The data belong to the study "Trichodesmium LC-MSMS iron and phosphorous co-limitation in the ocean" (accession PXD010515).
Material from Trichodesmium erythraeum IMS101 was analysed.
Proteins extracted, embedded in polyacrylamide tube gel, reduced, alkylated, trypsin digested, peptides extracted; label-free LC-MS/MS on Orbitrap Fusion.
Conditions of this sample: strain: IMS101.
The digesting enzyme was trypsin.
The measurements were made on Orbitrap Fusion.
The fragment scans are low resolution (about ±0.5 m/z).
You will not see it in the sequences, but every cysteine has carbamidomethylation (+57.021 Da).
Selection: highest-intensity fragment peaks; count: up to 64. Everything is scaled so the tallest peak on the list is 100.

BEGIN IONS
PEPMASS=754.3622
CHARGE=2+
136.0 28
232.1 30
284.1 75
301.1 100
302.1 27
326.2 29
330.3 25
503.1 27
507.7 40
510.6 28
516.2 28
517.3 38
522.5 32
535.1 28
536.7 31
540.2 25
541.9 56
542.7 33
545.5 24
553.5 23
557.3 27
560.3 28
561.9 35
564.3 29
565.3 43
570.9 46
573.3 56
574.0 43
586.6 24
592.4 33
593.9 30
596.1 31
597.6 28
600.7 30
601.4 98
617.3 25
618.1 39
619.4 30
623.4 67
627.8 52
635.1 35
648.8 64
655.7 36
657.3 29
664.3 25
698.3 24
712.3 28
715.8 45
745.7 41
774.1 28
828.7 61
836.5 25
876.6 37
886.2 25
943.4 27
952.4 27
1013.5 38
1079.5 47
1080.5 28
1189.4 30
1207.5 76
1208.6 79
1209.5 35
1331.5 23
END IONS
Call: YHQEDYVIVEGR [99%]
Molecular formula: C67H98N18O22 | Matched intensity: 18% | Bond coverage: 5 of 11 | Species: Trichodesmium erythraeum | Residues the ladder does not order: Y1-H2, E4-Y6, I8-E10, G11-R12
Assigned peaks: 232.1 (y2) | 573.3 (y5) | 1079.5 (y9) | 1207.5 (y10) | 301.1 (b2) | 836.5 (b6) | 540.2 (b4-18 or y9^2) | 745.7 (p-18^2) | 1080.5 (y9 M+1)